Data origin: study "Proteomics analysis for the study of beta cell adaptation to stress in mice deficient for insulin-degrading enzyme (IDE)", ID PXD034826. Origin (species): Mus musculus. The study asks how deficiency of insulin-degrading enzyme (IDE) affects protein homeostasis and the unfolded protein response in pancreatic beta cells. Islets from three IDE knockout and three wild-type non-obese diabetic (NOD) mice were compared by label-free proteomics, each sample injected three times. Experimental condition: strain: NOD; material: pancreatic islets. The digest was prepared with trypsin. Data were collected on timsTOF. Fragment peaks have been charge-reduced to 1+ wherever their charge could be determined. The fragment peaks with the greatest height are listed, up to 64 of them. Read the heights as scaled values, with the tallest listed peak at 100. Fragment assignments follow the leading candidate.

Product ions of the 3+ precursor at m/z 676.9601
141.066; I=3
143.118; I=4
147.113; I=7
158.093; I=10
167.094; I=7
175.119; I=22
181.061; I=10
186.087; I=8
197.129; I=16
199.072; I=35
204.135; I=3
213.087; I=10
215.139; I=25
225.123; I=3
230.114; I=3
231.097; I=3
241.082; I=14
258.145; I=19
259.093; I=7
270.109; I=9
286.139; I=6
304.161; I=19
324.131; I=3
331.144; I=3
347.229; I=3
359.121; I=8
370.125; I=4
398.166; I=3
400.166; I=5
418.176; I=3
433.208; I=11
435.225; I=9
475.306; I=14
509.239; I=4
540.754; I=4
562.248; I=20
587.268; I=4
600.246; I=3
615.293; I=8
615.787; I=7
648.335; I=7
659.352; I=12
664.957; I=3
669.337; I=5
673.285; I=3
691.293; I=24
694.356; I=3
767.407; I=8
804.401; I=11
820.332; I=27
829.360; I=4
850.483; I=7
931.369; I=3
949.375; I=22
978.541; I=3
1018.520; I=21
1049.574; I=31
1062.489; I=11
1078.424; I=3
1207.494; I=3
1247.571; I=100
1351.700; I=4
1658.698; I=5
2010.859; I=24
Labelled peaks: 175.119 y1 +R | 304.161 y2 +E | 433.208 y3 +E | 562.248 y4 +E | 691.293 y5 +E | 820.332 y6 +E | 949.375 y7 +E | 1078.424 y8 +E | 829.360 y12^2 | 509.239 b4 | 694.356 b5 +K[+57.0215] | 540.754 b8^2 +QEE | 158.093 y1-NH3 | 673.285 y5-H2O | 931.369 y7-H2O | 225.123 b2-H2O | 804.401 b6-H2O | 1062.489 b8-H2O | 215.139 a2
Top candidate: ELEHK[+57.0215]QEEEEEEEER
Posterior probability: 60%
Competing matches: ELEH[+57.0215]KQEEEEEEEER - 10%
Positional isomers that this scan does not fully resolve.